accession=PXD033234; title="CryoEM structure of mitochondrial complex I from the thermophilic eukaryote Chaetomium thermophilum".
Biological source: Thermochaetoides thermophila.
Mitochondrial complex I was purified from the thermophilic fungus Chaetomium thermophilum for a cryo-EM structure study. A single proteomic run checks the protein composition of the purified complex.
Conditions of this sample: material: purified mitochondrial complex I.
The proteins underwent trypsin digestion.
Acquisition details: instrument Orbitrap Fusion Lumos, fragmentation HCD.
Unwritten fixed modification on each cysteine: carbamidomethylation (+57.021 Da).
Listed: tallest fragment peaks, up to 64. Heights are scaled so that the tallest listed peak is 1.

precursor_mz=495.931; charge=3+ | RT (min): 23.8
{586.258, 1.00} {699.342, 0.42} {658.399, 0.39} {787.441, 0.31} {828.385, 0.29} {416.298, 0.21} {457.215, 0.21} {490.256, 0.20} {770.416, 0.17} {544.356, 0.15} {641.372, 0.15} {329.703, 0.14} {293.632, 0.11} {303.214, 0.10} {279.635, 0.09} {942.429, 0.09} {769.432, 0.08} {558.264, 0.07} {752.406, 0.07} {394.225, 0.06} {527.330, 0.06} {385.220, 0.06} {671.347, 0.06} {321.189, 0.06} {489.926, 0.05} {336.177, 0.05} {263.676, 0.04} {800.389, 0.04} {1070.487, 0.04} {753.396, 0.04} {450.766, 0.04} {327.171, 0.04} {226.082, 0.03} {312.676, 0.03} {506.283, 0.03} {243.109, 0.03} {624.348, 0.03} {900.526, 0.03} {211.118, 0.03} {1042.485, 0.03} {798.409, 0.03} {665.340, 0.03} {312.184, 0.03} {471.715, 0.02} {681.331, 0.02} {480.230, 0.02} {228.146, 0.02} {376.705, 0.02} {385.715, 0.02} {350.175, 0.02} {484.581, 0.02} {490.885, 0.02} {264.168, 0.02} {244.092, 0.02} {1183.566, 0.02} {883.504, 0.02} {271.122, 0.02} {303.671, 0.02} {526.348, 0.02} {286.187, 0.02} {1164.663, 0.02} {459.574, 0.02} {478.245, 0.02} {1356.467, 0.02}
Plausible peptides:
  ARNDEIENQLKR [confident]
Chemical formula: C60H104N22O22
Theoretical neutral mass: 1484.7696 Da
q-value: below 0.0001
From protein: Uncharacterized protein (CTHT_0022920, G0S4I2)
Protein's organism: Chaetomium thermophilum
Order not shown by the fragments: A1-R2, N3-D4, K11-R12
Assigned peaks: 303.214: y2 +KR | 416.298: y3 +L | 544.356: y4 +Q | 658.399: y5 +N | 329.703: y5 2+ | 787.441: y6 +E | 394.225: y6 2+ | 900.526: y7 +I | 450.766: y7 2+ | 228.146: b2 +AR | 457.215: b4 +ND | 586.258: b5 +E | 293.632: b5 2+ | 699.342: b6 +I | 350.175: b6 2+ | 828.385: b7 +E | 942.429: b8 +N | 471.715: b8 2+ | 1070.487: b9 +Q | 1183.566: b10 +L | 286.187: y2-NH3 | 526.348: y4-H2O | 527.330: y4-NH3 | 264.168: y4-NH3 2+ | 641.372: y5-NH3 | 321.189: y5-NH3 2+ | 769.432: y6-H2O | 770.416: y6-NH3 | 385.220: y6-H2O 2+ | 385.715: y6-NH3 2+ | 883.504: y7-NH3 | 506.283: y8-H2O 2+ | 211.118: b2-NH3 | 681.331: b6-H2O | 558.264: a5 | 671.347: a6 | 800.389: a7 | 1042.485: a9 | 489.926: precursor-H2O 3+ | 490.256: precursor-NH3 3+ | 226.082: internal-EN-H2O | 243.109: internal-NQ | 244.092: internal-EN